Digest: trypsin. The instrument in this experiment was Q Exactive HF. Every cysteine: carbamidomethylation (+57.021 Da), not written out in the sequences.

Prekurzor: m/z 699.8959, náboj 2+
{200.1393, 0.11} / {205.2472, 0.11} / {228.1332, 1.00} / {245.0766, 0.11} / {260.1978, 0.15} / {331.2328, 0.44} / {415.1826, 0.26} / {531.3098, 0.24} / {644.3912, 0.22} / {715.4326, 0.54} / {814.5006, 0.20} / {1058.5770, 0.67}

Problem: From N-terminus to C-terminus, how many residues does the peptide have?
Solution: 14 residues in total.

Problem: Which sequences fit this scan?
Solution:
* GGIIDEVALAEALK	99%

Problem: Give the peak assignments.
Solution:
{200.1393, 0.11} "a3" / {205.2472, 0.11} "unknown" / {228.1332, 1.00} "b3" / {245.0766, 0.11} "int(DE)" / {260.1978, 0.15} "y2" / {331.2328, 0.44} "y3" / {415.1826, 0.26} "int(DEVA)" / {531.3098, 0.24} "y5" / {644.3912, 0.22} "y6" / {715.4326, 0.54} "y7" / {814.5006, 0.20} "y8" / {1058.5770, 0.67} "y10"

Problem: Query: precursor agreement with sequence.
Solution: Expected m/z 699.8956; deviation +0.5 ppm.

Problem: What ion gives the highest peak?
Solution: That peak, m/z 228.1332, is b3: the first 3 residues (GGI), charge 1+.

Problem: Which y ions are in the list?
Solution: y2, y3, y5, y6, y7, y8 and y10.